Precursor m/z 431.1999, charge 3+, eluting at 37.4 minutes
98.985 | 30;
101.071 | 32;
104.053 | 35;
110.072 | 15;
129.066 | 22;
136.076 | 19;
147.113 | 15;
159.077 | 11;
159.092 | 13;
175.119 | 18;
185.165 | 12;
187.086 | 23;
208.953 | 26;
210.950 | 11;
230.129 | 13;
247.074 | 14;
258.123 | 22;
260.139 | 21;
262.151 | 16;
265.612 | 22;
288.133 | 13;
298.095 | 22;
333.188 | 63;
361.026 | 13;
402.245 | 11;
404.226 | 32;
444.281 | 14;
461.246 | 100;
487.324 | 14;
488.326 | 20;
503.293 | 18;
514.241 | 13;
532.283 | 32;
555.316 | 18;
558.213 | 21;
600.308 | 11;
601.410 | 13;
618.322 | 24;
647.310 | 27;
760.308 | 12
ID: AWQGAMDAGAASR
Posterior probability: 0.99
Modified residues: none
Precursor error: +0.3 ppm
Intensity explained: 54%
Bond coverage: 9 of 12
Precursor neutral mass: 1290.578 Da
Stretches of unproven order: A1-W2, Q3-A5
Peak annotations: 101.071 imm(Q), 104.053 imm(M), 129.066 GA internal, 159.077 AS internal, 159.092 imm(W), 175.119 y1, 230.129 a2, 247.074 MD internal, 258.123 b2, 262.151 y2, 333.188 y3, 404.226 y4, 461.246 y5, 514.241 b5, 532.283 y6, 647.310 y7, 760.308 b7

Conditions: Biological source: Homo sapiens. The sample: strain: U2OS; treatment: hydroxyurea; time: 24 h; extract: His10-SUMO-2 conjugate purification (denaturing). The digesting enzyme was trypsin. For these spectra the fragmentation method was HCD.